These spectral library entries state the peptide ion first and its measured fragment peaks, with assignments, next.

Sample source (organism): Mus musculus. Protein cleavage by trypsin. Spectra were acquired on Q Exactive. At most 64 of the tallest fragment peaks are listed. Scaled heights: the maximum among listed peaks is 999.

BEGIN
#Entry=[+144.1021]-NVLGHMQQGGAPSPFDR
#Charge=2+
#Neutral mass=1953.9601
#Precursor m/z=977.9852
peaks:
* 110.0710;235 H immonium
* 145.1080;249 intact tag
* 148.2410;79
* 149.5870;80
* 149.5970;88
* 149.6080;172
* 149.6180;325
* 149.6410;380
* 149.6520;259
* 149.6610;102
* 149.6720;76
* 149.7020;85
* 158.0920;85 y1-NH3+
* 164.1930;91
* 167.9050;71
* 175.1190;759 y1+
* 204.6160;83
* 205.3980;81
* 246.1540;82
* 259.1510;999 b1+
* 291.2150;391
* 293.0920;98
* 308.1720;107 internal LGH
* 320.0970;91
* 327.1930;85
* 330.2260;301 a2+
* 345.2250;145
* 358.2200;568 b2+
* 360.1560;148 internal PFD
* 368.6030;90
* 369.6860;85
* 388.2680;86
* 443.3100;166 a3+
* 446.5620;87
* 452.2770;105
* 453.2430;113
* 454.2780;195 b3-NH3+
* 471.3050;388 b3+
* 510.2780;91
* 522.3250;113
* 526.2750;106
* 528.3250;471 b4+
* 534.2670;189 y4+
* 549.3160;189
* 550.3210;253
* 554.2350;89
* 586.3670;161
* 637.3900;332 a5+
* 665.3860;256 b5+
* 706.4590;166
* 710.3030;125
* 718.3530;198 y6+
* 903.4200;332 y9+
* 913.5700;114
* 933.4150;229
* 961.5620;116
* 1014.4720;134 y10-NH3+
* 1031.4890;270 y10+
* 1045.7939;106
* 1144.6541;111
* 1159.5470;159 y11+
* 1290.5870;222 y12+
* 1403.5900;119
* 1484.6639;247 y14+
END
Conf.: secure, 99%

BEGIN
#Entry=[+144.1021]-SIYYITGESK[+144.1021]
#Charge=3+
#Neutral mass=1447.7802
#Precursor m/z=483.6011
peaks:
* 102.0550;41 E immonium
* 110.0710;62
* 120.0810;26
* 131.0820;39 internal TG-CO
* 136.0760;384 Y immonium
* 141.0660;49 internal TG-H2O
* 145.1080;105 intact tag
* 158.0920;26
* 159.0760;119 internal TG
* 159.0920;22
* 163.1180;33
* 175.1190;93
* 187.0710;46 internal GE
* 189.6270;17 y2++
* 197.1290;16 internal IT-H2O
* 204.1460;27 a1+
* 215.1390;23 internal IT
* 228.1820;33
* 232.1410;195 b1+
* 246.1930;16
* 262.1510;18
* 272.1720;54
* 273.6540;18 y4-H2O++
* 288.1190;18 internal TGE
* 291.2150;338 y1+
* 317.2300;93 a2+
* 327.2150;26 b2-H2O+
* 331.2090;16
* 344.2430;20
* 345.2250;429 b2+
* 348.2360;22
* 360.2360;44 y2-H2O+
* 377.2450;19
* 378.2470;657 y2+
* 392.2630;53
* 404.2980;16
* 443.2450;18
* 448.7540;21
* 462.2500;20 y7-H2O++
* 463.3000;60
* 480.2940;337 a3+
* 489.2790;104 y3-H2O+
* 507.2890;166 y3+
* 508.2890;999 b3+
* 519.2720;73
* 546.3000;47 y4-H2O+
* 559.3220;17
* 562.3130;24
* 564.3110;446 y4+
* 574.3340;28
* 590.3100;150
* 621.3340;34
* 643.3580;258 a4+
* 647.3490;49 y5-H2O+
* 665.3590;317 y5+
* 671.3530;392 b4+
* 675.3430;16
* 677.3630;16
* 678.3940;19
* 703.3940;42
* 708.3680;25
* 784.4380;27 b5+
* 821.4150;40
* 824.4310;35
END
Conf.: secure, 99%